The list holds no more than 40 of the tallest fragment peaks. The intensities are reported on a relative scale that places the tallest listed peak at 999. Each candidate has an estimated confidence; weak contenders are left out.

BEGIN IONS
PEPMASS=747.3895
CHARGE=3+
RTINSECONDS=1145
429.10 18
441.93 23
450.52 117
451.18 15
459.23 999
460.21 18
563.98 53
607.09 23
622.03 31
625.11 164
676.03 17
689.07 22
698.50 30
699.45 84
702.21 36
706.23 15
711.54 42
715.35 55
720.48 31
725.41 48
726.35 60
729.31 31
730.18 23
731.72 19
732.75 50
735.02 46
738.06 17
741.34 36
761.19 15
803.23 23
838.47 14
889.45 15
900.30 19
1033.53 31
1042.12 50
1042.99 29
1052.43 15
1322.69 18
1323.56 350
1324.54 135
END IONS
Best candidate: (+42.01)-TTTTTFK(+229.16)GVDPNSRNSSR (90%)
Mods: acetylation on the N-terminus and a TMT 6/10/11-plex tag on K7
Formula: C90[13C]4H155N28[15N]O34
Theoretical neutral mass: 2239.1396 Da
Error: +3.2 ppm
Explained intensity: 58%
Cleavages seen: 2 of 17
Organism: Homo sapiens
Observed mass: 2239.147 Da
Peak identities: y_8(2+) 459.23; b_10 1323.56; b_10+i 1324.54; y_8-18(2+) 450.52; b_17(2+) 1033.53

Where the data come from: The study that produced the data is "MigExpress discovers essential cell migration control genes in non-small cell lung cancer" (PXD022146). Origin (species): Homo sapiens. The sample was digested using trypsin. The spectra come from Orbitrap Fusion Lumos, and fragmentation was by CID. Fragments were measured at unit resolution, so match them within 0.5 m/z.